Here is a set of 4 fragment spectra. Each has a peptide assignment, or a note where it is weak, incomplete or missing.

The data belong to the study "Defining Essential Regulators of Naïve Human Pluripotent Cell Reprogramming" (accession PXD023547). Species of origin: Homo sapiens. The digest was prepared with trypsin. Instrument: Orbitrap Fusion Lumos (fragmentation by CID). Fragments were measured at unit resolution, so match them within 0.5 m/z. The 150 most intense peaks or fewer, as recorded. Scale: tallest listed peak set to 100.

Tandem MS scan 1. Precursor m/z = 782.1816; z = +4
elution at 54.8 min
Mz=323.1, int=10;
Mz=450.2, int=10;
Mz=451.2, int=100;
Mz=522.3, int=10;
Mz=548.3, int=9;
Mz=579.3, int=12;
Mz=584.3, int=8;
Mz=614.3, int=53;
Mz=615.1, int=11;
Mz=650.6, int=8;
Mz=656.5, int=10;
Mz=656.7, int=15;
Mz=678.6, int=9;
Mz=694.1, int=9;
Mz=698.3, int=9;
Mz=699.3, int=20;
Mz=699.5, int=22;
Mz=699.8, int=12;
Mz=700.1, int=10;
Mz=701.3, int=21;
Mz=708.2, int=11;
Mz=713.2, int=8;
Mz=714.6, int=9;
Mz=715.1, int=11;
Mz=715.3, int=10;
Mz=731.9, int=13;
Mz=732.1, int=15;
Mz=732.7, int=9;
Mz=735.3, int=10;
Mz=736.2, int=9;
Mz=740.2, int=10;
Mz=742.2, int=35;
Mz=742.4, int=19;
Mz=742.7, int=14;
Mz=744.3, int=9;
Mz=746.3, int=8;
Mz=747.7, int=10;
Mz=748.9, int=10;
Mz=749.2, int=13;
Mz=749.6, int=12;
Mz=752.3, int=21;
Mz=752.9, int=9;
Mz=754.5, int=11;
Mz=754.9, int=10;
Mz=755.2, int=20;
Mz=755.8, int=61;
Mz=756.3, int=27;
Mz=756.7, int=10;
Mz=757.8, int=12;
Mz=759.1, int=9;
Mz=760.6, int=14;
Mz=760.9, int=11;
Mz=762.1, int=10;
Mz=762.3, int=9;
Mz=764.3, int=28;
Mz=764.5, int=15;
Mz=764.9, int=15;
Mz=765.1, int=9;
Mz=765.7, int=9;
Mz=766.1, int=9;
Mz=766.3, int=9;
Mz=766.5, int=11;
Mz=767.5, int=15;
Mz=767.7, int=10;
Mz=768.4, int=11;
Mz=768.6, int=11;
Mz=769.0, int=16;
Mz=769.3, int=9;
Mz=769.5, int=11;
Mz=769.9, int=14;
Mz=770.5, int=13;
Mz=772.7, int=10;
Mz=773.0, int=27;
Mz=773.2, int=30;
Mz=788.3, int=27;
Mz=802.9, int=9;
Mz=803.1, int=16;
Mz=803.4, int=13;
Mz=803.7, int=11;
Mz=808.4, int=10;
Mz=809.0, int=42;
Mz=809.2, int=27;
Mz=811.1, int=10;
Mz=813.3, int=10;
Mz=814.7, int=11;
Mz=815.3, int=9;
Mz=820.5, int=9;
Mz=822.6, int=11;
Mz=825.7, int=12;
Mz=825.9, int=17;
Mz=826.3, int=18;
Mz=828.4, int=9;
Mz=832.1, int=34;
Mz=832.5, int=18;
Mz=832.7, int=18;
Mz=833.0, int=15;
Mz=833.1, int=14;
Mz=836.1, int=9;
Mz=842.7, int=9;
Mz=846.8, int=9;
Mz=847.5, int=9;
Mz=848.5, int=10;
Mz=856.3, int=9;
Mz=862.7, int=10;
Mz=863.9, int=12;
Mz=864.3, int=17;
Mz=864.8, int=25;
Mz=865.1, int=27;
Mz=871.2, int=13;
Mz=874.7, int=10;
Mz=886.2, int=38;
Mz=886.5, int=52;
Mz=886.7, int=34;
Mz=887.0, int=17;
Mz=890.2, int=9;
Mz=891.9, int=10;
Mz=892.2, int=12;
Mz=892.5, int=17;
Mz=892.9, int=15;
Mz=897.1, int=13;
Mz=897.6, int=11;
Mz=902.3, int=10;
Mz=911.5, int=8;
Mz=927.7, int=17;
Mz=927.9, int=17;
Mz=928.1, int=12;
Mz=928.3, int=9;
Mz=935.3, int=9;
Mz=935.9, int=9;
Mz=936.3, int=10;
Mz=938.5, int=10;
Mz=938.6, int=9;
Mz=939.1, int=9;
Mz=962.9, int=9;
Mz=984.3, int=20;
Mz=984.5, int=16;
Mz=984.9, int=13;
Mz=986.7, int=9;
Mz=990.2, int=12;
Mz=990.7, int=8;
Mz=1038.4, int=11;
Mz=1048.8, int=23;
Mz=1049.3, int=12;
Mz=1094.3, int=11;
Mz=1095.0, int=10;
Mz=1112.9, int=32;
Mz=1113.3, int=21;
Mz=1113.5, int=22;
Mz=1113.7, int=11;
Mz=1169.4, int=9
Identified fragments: 451.2 is y1, 614.3 is y2, 701.3 is y3, 788.3 is y4, 808.4 is y11(2+), 755.8 is b8(2+), 928.1 is b11(2+), 1112.9 is b14(2+)
Proposed peptide: [+304.2071]-SK[+304.2071]ELTTEIDN[+0.9840]NIEQISSYK[+304.2071]
Probability correct: 65%
Other candidates: [+304.2071]-SK[+304.2071]ELTTEIDNN[+0.9840]IEQISSYK[+304.2071] 25%
The peaks do not settle the modification site.
Measured neutral mass: 3124.697 Da

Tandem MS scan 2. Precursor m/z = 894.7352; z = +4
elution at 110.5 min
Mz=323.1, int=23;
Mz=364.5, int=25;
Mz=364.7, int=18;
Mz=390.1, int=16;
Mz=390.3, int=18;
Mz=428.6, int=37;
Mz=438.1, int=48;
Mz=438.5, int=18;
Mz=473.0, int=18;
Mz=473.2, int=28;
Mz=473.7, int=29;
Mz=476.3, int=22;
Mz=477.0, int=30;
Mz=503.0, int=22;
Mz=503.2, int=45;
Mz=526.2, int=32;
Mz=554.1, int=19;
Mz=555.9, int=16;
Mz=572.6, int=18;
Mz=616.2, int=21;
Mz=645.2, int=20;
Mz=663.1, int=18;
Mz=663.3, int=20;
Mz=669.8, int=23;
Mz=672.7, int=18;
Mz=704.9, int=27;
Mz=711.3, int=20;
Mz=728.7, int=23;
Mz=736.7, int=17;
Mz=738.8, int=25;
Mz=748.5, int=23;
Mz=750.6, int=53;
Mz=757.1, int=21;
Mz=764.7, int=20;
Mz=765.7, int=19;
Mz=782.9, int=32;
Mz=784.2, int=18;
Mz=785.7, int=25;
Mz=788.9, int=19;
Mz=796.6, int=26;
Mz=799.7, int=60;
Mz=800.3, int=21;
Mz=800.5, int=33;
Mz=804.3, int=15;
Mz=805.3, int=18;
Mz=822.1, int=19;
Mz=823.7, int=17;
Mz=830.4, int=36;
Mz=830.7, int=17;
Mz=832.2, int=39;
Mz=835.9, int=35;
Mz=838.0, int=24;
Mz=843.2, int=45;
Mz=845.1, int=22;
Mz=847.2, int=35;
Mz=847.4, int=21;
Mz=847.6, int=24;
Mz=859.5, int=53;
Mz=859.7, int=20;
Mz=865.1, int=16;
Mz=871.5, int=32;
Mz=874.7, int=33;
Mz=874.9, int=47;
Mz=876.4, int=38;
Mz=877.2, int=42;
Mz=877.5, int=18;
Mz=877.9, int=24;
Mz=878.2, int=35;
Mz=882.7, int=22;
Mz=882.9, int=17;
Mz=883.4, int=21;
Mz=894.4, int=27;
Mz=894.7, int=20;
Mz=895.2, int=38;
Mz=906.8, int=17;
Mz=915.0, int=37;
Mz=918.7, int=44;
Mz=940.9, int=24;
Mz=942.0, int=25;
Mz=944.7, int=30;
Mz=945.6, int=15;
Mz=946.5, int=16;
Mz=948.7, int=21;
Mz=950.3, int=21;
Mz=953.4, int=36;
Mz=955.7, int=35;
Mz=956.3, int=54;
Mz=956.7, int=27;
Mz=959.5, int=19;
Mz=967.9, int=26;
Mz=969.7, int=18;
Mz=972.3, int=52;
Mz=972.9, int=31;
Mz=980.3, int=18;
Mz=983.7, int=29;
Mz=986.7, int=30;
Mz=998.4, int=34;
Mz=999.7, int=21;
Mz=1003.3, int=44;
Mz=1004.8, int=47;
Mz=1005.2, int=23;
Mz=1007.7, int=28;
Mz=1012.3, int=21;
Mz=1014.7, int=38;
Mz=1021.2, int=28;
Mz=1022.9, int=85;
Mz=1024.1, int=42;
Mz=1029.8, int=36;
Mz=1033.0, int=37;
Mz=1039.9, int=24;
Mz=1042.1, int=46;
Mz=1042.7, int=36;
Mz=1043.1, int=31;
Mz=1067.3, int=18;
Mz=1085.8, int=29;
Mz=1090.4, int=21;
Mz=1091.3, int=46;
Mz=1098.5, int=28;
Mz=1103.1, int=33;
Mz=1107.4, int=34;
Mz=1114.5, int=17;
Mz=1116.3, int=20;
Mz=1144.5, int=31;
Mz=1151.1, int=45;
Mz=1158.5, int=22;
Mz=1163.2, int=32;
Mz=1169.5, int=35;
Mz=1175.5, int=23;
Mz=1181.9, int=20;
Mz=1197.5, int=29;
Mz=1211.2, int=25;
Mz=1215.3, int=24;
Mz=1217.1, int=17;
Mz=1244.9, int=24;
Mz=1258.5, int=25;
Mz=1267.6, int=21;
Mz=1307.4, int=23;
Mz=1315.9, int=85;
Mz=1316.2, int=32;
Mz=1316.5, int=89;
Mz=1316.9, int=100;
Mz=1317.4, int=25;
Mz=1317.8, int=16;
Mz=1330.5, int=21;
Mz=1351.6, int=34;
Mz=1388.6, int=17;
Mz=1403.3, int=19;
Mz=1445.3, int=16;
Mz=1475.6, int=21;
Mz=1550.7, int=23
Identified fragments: no assignments
Proposed peptide: not identified
Measured neutral mass: 3574.912 Da

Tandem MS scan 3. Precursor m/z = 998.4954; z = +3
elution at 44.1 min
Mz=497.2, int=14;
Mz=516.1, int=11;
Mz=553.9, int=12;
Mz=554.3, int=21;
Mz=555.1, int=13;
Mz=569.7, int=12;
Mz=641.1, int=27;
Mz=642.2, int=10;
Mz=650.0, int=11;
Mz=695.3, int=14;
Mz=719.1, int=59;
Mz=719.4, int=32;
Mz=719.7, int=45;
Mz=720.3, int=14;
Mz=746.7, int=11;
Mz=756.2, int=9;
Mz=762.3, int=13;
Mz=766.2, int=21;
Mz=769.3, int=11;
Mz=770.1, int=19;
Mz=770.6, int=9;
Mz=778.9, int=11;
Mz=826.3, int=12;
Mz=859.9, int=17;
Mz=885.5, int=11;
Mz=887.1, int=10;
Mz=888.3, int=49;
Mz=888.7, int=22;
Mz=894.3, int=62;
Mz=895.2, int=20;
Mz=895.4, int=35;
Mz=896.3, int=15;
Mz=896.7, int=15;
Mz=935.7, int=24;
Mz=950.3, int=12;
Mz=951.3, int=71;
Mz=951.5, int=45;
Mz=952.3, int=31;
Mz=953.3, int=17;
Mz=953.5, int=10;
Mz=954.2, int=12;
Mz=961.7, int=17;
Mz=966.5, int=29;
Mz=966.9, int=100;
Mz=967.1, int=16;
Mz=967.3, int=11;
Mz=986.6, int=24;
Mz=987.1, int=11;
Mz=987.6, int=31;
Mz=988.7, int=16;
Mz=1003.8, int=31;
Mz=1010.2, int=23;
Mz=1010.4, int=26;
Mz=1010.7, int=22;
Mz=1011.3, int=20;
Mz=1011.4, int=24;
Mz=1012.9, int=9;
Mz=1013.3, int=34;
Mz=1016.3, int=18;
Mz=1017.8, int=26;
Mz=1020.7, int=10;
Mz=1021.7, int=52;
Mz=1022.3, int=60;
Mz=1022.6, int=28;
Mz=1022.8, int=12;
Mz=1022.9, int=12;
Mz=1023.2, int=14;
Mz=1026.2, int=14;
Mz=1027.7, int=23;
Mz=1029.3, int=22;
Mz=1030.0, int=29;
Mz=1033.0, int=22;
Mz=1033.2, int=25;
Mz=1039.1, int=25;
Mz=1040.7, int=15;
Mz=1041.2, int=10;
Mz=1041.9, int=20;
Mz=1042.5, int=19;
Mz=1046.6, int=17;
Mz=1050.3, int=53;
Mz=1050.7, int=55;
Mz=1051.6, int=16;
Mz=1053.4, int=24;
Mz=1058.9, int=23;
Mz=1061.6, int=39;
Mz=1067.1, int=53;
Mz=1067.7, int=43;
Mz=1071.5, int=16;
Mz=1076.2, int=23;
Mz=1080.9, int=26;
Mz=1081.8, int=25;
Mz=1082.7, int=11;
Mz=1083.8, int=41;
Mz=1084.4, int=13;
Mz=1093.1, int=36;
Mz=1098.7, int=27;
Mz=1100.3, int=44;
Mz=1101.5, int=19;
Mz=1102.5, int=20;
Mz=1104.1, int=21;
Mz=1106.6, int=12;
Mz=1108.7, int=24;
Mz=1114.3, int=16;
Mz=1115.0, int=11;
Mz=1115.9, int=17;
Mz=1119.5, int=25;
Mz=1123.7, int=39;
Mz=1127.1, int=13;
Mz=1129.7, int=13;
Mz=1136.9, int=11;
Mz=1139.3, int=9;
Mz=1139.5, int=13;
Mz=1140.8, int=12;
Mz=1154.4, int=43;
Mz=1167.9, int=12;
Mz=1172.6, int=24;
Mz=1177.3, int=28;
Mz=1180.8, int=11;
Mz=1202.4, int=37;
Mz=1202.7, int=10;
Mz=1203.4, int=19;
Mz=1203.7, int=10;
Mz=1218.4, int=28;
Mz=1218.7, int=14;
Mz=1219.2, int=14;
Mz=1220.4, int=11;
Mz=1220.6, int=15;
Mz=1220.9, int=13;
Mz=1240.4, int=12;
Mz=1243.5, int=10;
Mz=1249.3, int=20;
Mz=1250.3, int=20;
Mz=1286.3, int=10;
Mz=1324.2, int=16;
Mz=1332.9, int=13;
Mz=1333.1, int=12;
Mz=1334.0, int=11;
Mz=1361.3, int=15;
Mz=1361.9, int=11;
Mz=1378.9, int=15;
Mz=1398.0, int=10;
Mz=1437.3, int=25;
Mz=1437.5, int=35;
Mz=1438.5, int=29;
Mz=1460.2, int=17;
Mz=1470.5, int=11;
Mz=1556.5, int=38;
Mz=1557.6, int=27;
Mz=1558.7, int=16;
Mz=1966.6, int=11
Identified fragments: 497.2 is y5, 554.3 is y6, 641.1 is y7, 769.3 is y9, 1010.4 is y12, 1437.5 is y16, 719.1 is y16(2+), 888.3 is y20(2+), 1022.3 is y23(2+), 1050.7 is y24(2+), 1114.3 is y25(2+), 766.2 is b5, 894.3 is b6, 951.3 is b7, 1218.4 is b10, 1556.5 is b14, 1220.6 is b24(2+), 1332.9 is b27(2+), 642.2 is y7+i, 895.2 is b6+i, 1438.5 is y16+i, 1557.6 is b14+i
Proposed peptide: [+304.2071]-GFSGLQGPP[+15.9949]GPPGSP[+15.9949]GEQGPSGASGPAGPR
Probability correct: 20%
Other candidates: [+304.2071]-GFSGLQGPPGPP[+15.9949]GSP[+15.9949]GEQGPSGASGPAGPR 10%; anything else 70%
The peaks do not settle the modification site.
Measured neutral mass: 2992.464 Da

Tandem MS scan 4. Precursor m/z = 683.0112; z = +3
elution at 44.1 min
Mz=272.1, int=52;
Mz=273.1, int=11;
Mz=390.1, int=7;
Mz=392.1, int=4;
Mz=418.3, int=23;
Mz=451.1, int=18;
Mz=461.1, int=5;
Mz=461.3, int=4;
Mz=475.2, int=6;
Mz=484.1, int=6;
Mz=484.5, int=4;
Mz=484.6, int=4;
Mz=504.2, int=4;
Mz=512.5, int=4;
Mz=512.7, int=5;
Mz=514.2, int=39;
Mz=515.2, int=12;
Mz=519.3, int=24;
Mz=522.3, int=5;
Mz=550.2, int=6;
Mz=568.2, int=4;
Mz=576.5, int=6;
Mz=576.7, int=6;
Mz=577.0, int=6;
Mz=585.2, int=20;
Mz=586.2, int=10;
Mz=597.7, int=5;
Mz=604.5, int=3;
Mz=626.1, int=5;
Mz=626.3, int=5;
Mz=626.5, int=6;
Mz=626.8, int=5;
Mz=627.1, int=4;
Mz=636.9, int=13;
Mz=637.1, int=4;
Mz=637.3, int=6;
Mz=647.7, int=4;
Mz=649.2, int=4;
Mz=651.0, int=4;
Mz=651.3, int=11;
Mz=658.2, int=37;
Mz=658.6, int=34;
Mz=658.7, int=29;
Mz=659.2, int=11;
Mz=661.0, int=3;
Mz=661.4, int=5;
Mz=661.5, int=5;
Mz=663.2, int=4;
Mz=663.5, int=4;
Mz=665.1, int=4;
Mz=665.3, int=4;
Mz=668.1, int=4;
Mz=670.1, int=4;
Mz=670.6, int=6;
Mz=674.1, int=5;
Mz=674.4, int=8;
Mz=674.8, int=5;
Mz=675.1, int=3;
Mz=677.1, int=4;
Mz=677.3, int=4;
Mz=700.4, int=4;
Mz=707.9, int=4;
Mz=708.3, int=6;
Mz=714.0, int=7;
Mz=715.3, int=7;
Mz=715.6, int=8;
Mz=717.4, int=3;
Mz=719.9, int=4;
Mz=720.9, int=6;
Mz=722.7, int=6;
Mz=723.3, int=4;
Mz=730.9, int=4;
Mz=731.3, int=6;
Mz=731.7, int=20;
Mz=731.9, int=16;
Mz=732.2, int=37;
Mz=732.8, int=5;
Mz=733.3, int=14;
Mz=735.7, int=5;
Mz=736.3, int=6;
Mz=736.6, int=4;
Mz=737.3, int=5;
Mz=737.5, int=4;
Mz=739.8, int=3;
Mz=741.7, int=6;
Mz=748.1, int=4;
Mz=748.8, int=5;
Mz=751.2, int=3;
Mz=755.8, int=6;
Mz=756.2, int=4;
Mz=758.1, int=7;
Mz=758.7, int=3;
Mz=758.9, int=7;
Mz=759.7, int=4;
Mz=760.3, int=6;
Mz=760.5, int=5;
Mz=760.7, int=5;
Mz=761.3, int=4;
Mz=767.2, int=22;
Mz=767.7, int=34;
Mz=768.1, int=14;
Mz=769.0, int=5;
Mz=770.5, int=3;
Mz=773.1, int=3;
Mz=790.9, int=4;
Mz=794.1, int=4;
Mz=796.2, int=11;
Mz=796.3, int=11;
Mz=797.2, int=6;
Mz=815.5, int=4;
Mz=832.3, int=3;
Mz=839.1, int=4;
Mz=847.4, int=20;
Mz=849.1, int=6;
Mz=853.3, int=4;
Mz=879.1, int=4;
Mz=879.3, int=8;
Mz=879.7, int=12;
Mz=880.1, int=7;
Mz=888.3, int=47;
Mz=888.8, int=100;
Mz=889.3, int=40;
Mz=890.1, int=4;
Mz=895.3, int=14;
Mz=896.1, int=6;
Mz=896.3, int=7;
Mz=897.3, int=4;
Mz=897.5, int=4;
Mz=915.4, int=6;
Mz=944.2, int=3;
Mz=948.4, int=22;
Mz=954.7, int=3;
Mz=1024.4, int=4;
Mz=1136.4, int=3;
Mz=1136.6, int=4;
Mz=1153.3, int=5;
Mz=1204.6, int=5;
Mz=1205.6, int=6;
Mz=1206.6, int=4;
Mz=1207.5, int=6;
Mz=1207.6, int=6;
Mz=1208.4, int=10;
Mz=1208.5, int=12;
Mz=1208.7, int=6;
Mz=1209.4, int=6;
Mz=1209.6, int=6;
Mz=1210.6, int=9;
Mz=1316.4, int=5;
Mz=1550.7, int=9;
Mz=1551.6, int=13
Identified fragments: 272.1 is y2, 514.2 is y3, 585.2 is y4, 732.2 is y5, 895.3 is y6, 597.7 is y10(2+), 392.1 is b1, 796.3 is b5, 853.3 is b6, 1024.4 is b9, 658.2 is b11(2+), 731.7 is b12(2+), 767.7 is b13(2+), 888.8 is b14(2+), 1551.6 is y14-17, 461.1 is b2-18, 451.1 is a2, 515.2 is y3+i, 586.2 is y4+i, 797.2 is b5+i, 896.1 is y6+i
Proposed peptide: [+304.2071]-SSGPYGGGGQYFAK[+114.0317]PR
Probability correct: 90%
PTMs: a TMTpro tag on the N-terminus and glutarylation on K14
Mass error: -0.7 ppm
Intensity explained: 33%
Bonds covered: 9 of 15
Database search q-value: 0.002
Measured neutral mass: 2046.012 Da
Order not shown by the fragments: S2-Y5, P15-R16